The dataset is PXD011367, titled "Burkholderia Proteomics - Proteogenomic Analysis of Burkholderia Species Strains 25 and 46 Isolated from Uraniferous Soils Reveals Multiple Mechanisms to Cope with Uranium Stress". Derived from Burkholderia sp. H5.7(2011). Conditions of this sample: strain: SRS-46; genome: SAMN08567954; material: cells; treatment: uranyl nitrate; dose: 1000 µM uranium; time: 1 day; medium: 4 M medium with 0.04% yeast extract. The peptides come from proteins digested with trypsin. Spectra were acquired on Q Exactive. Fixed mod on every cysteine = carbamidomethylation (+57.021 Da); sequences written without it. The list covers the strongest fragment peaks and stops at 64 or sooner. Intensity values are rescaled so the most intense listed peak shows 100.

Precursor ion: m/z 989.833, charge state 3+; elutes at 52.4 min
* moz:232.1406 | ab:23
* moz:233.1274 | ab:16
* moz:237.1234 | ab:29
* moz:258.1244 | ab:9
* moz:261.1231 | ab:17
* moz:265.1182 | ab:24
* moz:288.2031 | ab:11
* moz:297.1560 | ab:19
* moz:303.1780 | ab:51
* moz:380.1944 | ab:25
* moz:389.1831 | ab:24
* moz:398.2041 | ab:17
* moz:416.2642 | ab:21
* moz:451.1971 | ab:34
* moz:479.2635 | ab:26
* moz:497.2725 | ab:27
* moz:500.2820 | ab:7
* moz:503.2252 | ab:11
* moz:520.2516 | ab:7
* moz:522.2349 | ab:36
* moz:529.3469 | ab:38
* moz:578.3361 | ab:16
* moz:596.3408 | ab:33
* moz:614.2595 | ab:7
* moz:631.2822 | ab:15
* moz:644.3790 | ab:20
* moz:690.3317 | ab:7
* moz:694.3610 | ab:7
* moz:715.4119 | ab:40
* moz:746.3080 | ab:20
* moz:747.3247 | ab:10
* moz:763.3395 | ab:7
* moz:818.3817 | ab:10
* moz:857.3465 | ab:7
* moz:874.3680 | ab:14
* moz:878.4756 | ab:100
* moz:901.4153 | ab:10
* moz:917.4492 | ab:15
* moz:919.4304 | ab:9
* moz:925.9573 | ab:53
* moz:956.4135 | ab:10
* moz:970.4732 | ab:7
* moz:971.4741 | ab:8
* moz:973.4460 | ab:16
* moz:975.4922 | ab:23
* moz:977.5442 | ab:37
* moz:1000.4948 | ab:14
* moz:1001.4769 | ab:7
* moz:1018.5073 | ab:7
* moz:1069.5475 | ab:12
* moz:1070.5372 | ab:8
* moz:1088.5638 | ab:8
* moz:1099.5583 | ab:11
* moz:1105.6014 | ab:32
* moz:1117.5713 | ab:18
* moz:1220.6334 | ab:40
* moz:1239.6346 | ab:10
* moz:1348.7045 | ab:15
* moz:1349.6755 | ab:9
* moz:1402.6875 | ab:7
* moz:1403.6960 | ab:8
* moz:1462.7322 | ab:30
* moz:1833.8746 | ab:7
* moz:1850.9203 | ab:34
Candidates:
* TYWAPAGATVVPYQNQDQVYADLIAGR, 0.99
Modified residues: none; Calculated mass: 2966.4563 Da; Bond coverage: 20 of 26; Order not fixed by the main ion series: T1-Y2, P5-A6, G7-A8, P12-Q14, G26-R27
Peak labels: 232.1406 -> y2; 233.1274 -> int(PY-CO); 237.1234 -> a2; 258.1244 -> int(WA); 261.1231 -> int(PY); 265.1182 -> b2; 297.1560 -> int(APAG); 303.1780 -> y3; 389.1831 -> int(PYQ); 398.2041 -> int(PAGAT); 416.2642 -> y4; 451.1971 -> b3; 497.2725 -> int(PAGATV); 503.2252 -> int(PYQN); 522.2349 -> b4; 529.3469 -> y5; 631.2822 -> int(PYQNQ); 644.3790 -> y6; 690.3317 -> b6; 715.4119 -> y7; 746.3080 -> int(PYQNQD); 818.3817 -> b8; 878.4756 -> y8; 901.4153 -> b9-H2O; 917.4492 -> y16-NH3++; 919.4304 -> b9; 925.9573 -> y16++; 975.4922 -> y17++; 977.5442 -> y9; 1000.4948 -> b10-H2O; 1018.5073 -> b10; 1088.5638 -> y10-NH3; 1099.5583 -> b11-H2O; 1105.6014 -> y10; 1117.5713 -> b11; 1220.6334 -> y11; 1348.7045 -> y12; 1462.7322 -> y13; 1833.8746 -> y16-NH3; 1850.9203 -> y16
Probably co-isolated: EAFDLYGIVFEGHPDLR (2+, m/z 989.49): 288.2031 -> y2; 500.2820 -> y4; 694.3610 -> y6; 970.4732 -> y8; 1069.5475 -> y9